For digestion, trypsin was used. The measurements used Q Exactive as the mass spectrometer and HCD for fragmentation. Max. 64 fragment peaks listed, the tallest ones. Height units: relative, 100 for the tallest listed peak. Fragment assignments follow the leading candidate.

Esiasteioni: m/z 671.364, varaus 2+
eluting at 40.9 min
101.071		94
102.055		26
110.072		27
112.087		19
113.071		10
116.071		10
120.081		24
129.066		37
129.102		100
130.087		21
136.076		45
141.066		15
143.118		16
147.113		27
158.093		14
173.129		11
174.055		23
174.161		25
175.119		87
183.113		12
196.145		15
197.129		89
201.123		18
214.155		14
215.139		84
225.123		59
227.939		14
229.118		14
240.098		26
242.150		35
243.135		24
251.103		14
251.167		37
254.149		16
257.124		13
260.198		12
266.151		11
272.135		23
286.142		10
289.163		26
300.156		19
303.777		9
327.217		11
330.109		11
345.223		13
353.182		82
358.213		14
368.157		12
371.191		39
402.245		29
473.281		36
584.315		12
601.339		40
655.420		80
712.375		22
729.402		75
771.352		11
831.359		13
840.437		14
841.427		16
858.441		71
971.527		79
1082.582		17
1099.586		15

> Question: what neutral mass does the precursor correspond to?
The neutral mass is 1340.713 Da, from (m/z − 1.00728) × 2.

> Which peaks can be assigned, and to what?
175.119: y1 | 289.163: y2 | 402.245: y3 | 473.281: y4 | 601.339: y5 | 729.402: y6 | 858.441: y7 | 971.527: y8 | 1099.586: y9 | 243.135: b2 | 371.191: b3 | 158.093: y1-NH3 | 272.135: y2-NH3 | 584.315: y5-NH3 | 712.375: y6-NH3 | 840.437: y7-H2O | 841.427: y7-NH3 | 225.123: b2-H2O | 353.182: b3-H2O | 102.055: a1 | 215.139: a2 | 214.155: int. LQ-CO | 242.150: int. LQ | 257.124: int. QQ | 101.071: imm Q | 112.087: imm R-NH3

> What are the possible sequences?
ELQLEQQALNR (90%)

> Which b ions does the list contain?
b2 and b3.

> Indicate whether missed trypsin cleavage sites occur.
The peptide contains none.